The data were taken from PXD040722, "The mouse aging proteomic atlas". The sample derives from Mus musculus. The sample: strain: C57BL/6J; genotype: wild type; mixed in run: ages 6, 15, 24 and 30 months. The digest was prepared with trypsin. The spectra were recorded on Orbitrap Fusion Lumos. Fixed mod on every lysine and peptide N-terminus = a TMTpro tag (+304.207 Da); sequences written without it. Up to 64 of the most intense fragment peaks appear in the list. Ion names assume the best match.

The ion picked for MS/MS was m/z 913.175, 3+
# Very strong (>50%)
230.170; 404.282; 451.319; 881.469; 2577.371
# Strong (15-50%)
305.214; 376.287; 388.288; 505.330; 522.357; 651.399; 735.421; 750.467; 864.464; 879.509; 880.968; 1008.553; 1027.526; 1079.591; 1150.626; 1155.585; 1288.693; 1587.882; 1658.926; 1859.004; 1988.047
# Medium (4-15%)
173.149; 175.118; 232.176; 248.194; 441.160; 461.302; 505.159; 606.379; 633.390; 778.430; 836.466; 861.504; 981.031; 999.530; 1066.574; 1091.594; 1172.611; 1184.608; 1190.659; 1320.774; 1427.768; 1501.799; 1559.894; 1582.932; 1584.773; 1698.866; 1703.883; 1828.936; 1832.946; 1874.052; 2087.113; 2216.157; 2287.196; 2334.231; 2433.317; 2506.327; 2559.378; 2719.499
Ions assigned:
- y1, 451.319
- y2, 522.357
- y3, 651.399
- y4, 750.467
- y5, 879.509
- y6, 1008.553
- y7, 1079.591
- y8, 1150.626
- y9, 1582.932
- y11, 1874.052
- y13^2+, 1066.574
- y15, 2334.231
- b1, 404.282
- b2, 505.330
- b3, 606.379
- b4, 735.421
- b5, 864.464
- b6, 1027.526
- b7, 1155.585
- b8, 1587.882
- b9, 1658.926
- b11, 1859.004
- b12, 1988.047
- b13, 2087.113
- b14, 2216.157
- b15, 2287.196
- y3-18, 633.390
- y5-18, 861.504
- a1, 376.287
- a5, 836.466
- a6, 999.530
- a8, 1559.894
- tag ion, 305.214
Possible peptides:
1) VTTEEYQKAAEEVEAK 99%
Modifications: only the fixed ones | Calculated monoisotopic mass: 2736.5003 Da | Matched intensity: 64% | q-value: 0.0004 | Protein: MICOS complex subunit Mic19 (Chchd3, Q9CRB9) | Protein positions: 158-173 | Neutral mass: 2736.503 Da | Residues the ladder does not order: none